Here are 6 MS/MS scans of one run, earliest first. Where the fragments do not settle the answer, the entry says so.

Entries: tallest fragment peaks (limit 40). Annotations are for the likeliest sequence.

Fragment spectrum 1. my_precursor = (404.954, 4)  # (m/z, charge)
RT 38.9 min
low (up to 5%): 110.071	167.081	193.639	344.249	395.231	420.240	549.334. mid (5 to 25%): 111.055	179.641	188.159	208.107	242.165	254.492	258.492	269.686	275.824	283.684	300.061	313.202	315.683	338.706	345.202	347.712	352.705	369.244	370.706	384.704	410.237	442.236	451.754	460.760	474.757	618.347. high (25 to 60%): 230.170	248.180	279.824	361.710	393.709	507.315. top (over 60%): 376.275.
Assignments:
y1: 376.275
y2: 507.315
b1 2+: 193.639
b2 2+: 242.165
b3 2+: 315.683
y3-H2O: 618.347
b5-H3PO4 2+: 393.709
b6-H3PO4 2+: 442.236
whole tag: 230.170
Shortlist:
1. [TMT6plex]-RPM[Oxidation]SS[Phospho]PEMK[TMT6plex]: 0.80
2. [TMT6plex]-RPM[Oxidation]S[Phospho]SPEMK[TMT6plex]: 0.15
Same sequence; the site is what is uncertain.
Observed mass: 1615.787 Da

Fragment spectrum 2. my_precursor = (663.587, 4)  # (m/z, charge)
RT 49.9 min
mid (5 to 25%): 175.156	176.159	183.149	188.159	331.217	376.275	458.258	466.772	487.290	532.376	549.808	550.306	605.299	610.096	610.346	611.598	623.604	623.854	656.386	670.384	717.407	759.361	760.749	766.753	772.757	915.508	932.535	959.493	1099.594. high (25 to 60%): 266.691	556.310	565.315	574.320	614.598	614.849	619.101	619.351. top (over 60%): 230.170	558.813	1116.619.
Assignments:
y1: 376.275
y2: 532.376
y2 2+: 266.691
y6: 932.535
y6 2+: 466.772
y8: 1116.619
y8 2+: 558.813
b1: 331.217
b16 3+: 759.361
y4-NH3: 717.407
y6-NH3: 915.508
y6-NH3 2+: 458.258
y8-NH3: 1099.594
y8-H2O 2+: 549.808
b5-H3PO4 2+: 487.290
whole tag: 230.170
Shortlist:
1. [TMT6plex]-TS[Phospho]SK[TMT6plex]ESS[Phospho]PIPSPTSDRK[TMT6plex]: 0.35
2. [TMT6plex]-TSS[Phospho]K[TMT6plex]ESS[Phospho]PIPSPTSDRK[TMT6plex]: 0.30
3. [TMT6plex]-TS[Phospho]SK[TMT6plex]ES[Phospho]SPIPSPTSDRK[TMT6plex]: 0.10
4. [TMT6plex]-TSS[Phospho]K[TMT6plex]ES[Phospho]SPIPSPTSDRK[TMT6plex]: 0.10
Same sequence; the site is what is uncertain.
Observed mass: 2650.319 Da

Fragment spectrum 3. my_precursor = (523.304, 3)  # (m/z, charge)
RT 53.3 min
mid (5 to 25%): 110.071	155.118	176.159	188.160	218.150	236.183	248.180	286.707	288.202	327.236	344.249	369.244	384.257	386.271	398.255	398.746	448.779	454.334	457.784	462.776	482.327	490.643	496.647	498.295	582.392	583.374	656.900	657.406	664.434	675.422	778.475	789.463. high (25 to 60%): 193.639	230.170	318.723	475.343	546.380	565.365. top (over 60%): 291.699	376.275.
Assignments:
y1: 376.275
y2: 475.343
y3: 546.380
y4: 675.422
y5: 789.463
b1: 386.271
b1 2+: 193.639
y4-H2O: 657.406
b2-NH3: 482.327
b3-H3PO4: 582.392
b3-H3PO4 2+: 291.699
b5-H3PO4 2+: 398.255
b6-H3PO4 2+: 462.776
b7-H3PO4 2+: 498.295
precursor-H3PO4 3+: 490.643
whole tag: 230.170
Shortlist:
1. [TMT6plex]-RLT[Phospho]VNEAVK[TMT6plex]: 0.99
Calculated mass: 1566.8900 Da; Observed mass: 1566.890 Da

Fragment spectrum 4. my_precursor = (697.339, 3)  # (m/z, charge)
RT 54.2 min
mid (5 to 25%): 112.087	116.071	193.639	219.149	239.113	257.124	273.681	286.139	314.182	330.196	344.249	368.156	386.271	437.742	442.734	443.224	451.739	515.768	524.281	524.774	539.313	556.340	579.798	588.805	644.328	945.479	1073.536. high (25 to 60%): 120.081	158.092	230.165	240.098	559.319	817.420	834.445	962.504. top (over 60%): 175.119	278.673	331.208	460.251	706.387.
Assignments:
y1: 175.119
y3: 331.208
y4: 460.251
y5: 559.319
y6: 706.387
y7: 834.445
y8: 962.504
b1: 386.271
b1 2+: 193.639
y1-NH3: 158.092
y3-NH3: 314.182
y4-NH3: 443.224
y7-NH3: 817.420
y8-NH3: 945.479
y9-NH3: 1073.536
y12-H2O 2+: 644.328
b3-H3PO4: 556.340
b3-H3PO4 2+: 278.673
b7-H3PO4 2+: 451.739
b8-H3PO4 2+: 515.768
b9-H3PO4 2+: 579.798
QQ internal: 257.124
VEG internal: 286.139
R-NH3 immonium: 112.087
F immonium: 120.081
Shortlist:
1. [TMT6plex]-RTS[Phospho]MGGTQQQFVEGVR: 0.80
2. [TMT6plex]-RT[Phospho]SMGGTQQQFVEGVR: 0.15
3. [TMT6plex]-RTSMGGT[Phospho]QQQFVEGVR: 0.05
Same sequence; the site is what is uncertain.
Observed mass: 2088.995 Da

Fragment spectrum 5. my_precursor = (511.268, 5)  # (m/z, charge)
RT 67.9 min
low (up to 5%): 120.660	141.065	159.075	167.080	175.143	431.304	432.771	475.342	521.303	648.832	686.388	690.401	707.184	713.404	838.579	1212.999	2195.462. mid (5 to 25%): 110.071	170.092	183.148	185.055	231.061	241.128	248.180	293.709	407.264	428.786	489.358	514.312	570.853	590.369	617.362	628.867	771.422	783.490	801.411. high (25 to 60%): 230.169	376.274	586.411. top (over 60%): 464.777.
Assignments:
y1: 376.274
y2: 489.358
y3: 586.411
y3 2+: 293.709
b3 2+: 407.264
b4 2+: 464.777
b5 2+: 514.312
b6 2+: 570.853
y6-H3PO4: 783.490
DD internal: 231.061
whole tag: 230.169
Shortlist:
1. [TMT6plex]-K[TMT6plex]PEDVLDDDDAGS[Phospho]APLK[TMT6plex]: 0.99
Calculated mass: 2551.3027 Da; Observed mass: 2551.304 Da

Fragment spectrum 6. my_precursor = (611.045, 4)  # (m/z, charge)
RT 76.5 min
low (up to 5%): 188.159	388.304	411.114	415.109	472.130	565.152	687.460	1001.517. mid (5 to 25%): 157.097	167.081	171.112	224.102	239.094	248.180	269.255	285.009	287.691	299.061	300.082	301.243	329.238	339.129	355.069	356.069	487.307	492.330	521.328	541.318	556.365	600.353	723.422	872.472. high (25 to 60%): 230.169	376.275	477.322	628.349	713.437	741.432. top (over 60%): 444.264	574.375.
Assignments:
y1: 376.275
y2: 477.322
y3: 574.375
y3 2+: 287.691
y4: 687.460
b1: 329.238
b2: 444.264
b3: 541.318
b4: 628.349
b5: 741.432
b6: 872.472
b7: 1001.517
y3-H2O: 556.365
b5-H2O: 723.422
a1: 301.243
a4: 600.353
a5: 713.437
whole tag: 230.169
Shortlist:
1. [TMT6plex]-VDPSLMEDSDDGPS[Phospho]LPTK[TMT6plex]: 0.50
2. [TMT6plex]-VDPSLMEDS[Phospho]DDGPSLPTK[TMT6plex]: 0.50
Same sequence; the site is what is uncertain.
Observed mass: 2440.151 Da

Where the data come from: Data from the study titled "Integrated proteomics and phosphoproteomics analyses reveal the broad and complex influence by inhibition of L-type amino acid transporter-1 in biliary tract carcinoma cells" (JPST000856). organism=Homo sapiens. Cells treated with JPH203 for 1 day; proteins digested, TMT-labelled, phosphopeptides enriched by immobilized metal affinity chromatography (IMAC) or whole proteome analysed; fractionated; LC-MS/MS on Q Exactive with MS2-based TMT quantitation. Conditions of this sample: strain: KKU-213; material: biliary tract cancer cells; extract: IMAC phosphopeptide enrichment. Protease for the digest: trypsin. What were the spectra measured on? Q Exactive.